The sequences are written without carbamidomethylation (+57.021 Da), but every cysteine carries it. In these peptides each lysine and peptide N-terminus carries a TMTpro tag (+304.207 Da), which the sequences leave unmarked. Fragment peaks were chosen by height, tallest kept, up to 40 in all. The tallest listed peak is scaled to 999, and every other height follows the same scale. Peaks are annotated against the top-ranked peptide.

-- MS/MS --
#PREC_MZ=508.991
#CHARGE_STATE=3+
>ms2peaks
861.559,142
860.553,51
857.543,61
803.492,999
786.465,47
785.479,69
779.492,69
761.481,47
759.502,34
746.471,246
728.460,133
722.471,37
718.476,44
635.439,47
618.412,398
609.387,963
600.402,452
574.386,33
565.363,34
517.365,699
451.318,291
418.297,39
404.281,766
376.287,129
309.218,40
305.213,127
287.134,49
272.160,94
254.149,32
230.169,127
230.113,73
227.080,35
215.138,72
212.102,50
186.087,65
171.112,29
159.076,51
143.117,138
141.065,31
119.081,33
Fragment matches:
ion	m/z
y1 +K	451.318
y3 +TG	609.387
y4 +I	722.471
y5 +G	779.492
b1 +V	404.281
b2 +I	517.365
b3 +T	618.412
b4 +Q	746.471
b5 +G	803.492
y5-H2O	761.481
b3-H2O	600.402
b4-H2O	728.460
b5-H2O	785.479
b5-NH3	786.465
a1	376.287
a4	718.476
internal TG-H2O	141.065
internal GI-CO	143.117
internal TG	159.076
internal GI	171.112
internal QG	186.087
internal TQ-H2O	212.102
internal IT	215.138
internal TQ	230.113
internal GIT-H2O	254.149
internal GIT	272.160
internal TQG	287.134
tag ion	305.213
Peptide: VITQGITGK (almost certain, 99%)
PTMs: only the fixed ones; Elemental formula: C56[13C]14H123N13[15N]4O19; Calculated monoisotopic mass: 1523.9532 Da; Explained intensity: 90%; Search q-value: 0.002; Measured neutral mass: 1523.951 Da

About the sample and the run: Digestion protease: trypsin. The measurements were made on Orbitrap Exploris 480. Processing: isotope clusters collapsed and converted to charge 1; other peaks left as measured.